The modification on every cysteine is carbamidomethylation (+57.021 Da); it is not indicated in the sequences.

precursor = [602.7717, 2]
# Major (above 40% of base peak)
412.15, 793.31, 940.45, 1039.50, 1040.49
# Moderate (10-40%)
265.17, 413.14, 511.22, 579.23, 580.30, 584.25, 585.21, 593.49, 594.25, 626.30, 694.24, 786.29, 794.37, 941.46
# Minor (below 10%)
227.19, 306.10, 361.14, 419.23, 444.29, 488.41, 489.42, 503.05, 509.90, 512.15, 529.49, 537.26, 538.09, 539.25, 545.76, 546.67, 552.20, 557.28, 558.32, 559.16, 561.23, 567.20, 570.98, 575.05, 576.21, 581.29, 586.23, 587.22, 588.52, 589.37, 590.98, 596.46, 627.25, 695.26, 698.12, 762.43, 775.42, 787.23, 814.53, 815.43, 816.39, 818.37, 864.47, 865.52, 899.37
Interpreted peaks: 265.17 = y2+ +VM[Oxidation], 412.15 = y3+ +F, 511.22 = y4+ +V, 626.30 = y5+ +D, 786.29 = y6+ +C, 899.37 = y7+ +L, 306.10 = b3+ +YAA, 419.23 = b4+ +L, 579.23 = b5+ +C, 694.24 = b6+ +D, 793.31 = b7+ +V, 940.45 = b8+ +F, 1039.50 = b9+ +V, 561.23 = b5-H2O+, 413.14 = y3+ M+1, 512.15 = y4+ M+1, 580.30 = b5+ M+1, 627.25 = y5+ M+1, 695.26 = b6+ M+1, 787.23 = y6+ M+1, 794.37 = b7+ M+1, 941.46 = b8+ M+1, 1040.49 = b9+ M+1
Call: YAALCDVFVM[Oxidation] - 0.99
Mods: oxidation on M10 | Molecular formula: C54H81N11O16S2 | Explained intensity: 67% | Backbone bonds with an ion: 7 of 9 | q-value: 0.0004 | Source protein: Phosphoglycerate kinase (pgk, Q8XD03) | Position in protein: 129-138 | Protein's organism: Escherichia coli | Order not shown by the fragments: Y1-A3

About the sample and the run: The biological material was derived from Escherichia coli. Sample details: method: C18 nanoLC, Orbitrap Fusion Lumos, positive mode, DDA CID. Proteins were cut into peptides with trypsin. Frag. method: CID. Fragment tolerance: 0.5 m/z.